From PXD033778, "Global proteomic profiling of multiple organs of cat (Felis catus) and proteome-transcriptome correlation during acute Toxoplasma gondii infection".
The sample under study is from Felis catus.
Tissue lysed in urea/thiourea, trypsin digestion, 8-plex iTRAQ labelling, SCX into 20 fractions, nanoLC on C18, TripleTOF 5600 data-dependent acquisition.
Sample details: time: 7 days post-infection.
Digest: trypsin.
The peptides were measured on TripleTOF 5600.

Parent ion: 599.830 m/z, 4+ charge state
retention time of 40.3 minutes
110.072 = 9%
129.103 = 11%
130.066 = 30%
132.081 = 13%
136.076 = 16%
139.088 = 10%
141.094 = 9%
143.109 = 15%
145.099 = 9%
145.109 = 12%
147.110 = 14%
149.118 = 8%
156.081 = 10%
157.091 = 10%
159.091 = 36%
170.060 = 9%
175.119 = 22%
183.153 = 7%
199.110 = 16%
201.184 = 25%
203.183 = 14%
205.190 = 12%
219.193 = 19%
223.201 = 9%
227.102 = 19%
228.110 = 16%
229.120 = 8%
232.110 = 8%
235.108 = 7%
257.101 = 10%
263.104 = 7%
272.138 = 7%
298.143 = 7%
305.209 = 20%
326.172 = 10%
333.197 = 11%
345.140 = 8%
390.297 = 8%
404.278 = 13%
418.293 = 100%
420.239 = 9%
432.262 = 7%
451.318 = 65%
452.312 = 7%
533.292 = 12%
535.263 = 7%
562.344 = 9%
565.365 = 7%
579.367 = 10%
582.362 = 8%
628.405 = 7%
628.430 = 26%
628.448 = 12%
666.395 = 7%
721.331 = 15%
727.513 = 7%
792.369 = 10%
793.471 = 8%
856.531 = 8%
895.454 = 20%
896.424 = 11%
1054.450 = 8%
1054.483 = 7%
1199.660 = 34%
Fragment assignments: 418.293: b1 | 451.318: y1 | 628.430: b3 | 305.209: intact tag | 579.367: y2 | 562.344: y2-NH3 | 793.471: y4 | 345.140: TQD internal | 390.297: a1 | 856.531: b5 | 727.513: b4
Possible identities: {"[+304.2054]-LPLVEC[+57.0215]VQMTQDVQK[+304.2054]": "99%"}
Molecular formula: C90[13C]14H178N26[15N]2O31S2; Theoretical neutral mass: 2395.3065 Da; Intensity explained: 29%; Bond coverage: 7 of 14; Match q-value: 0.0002; Protein: ATP-dependent 6-phosphofructokinase (PFKP, A0ABI7YTJ9); Protein positions: 487-501; Protein's organism: Felis catus; Residues the ladder does not order: P2-L3, C6-Q11, D12-V13